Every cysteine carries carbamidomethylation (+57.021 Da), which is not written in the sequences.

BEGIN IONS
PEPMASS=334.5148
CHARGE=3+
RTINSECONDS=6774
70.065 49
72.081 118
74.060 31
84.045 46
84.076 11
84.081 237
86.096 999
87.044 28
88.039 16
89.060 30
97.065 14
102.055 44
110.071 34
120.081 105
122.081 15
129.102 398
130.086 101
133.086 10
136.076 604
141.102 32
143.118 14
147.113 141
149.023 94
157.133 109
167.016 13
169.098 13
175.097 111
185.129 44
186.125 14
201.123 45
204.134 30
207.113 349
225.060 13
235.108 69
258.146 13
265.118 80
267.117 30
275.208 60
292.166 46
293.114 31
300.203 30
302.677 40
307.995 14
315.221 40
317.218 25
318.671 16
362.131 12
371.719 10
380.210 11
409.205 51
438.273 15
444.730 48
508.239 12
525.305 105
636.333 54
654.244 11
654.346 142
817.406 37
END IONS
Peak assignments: 147.11 = y1 +K; 74.06 = y1^2; 275.21 = y2 +K; 438.27 = y3 +Y; 525.31 = y4 +S; 654.35 = y5 +E; 817.41 = y6 +Y; 409.21 = y6^2; 444.73 = y7^2 +A; 185.13 = b2 +LA; 129.10 = y1-H2O; 130.09 = y1-NH3; 636.33 = y5-H2O; 318.67 = y5-H2O^2; 157.13 = a2; 207.11 = int(AY-CO); 235.11 = int(AY); 265.12 = int(YE-CO); 292.17 = int(YK); 293.11 = int(YE); 508.24 = int(ESYK); 84.05 = E-H2O immonium; 84.08 = K-NH3 immonium; 86.10 = L/I immonium; 102.06 = E immonium; 136.08 = Y immonium
Match: LAYESYKK, confident
Error: -0.4 ppm
Share of listed intensity explained: 79%
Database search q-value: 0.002
Observed mass: 1000.523 Da
Order not shown by the fragments: none

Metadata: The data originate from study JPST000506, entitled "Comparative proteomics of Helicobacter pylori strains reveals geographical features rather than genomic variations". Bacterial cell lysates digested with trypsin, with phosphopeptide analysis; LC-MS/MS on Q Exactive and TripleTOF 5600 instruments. The sample: organism: Helicobacter pylori. Proteins were digested with trypsin.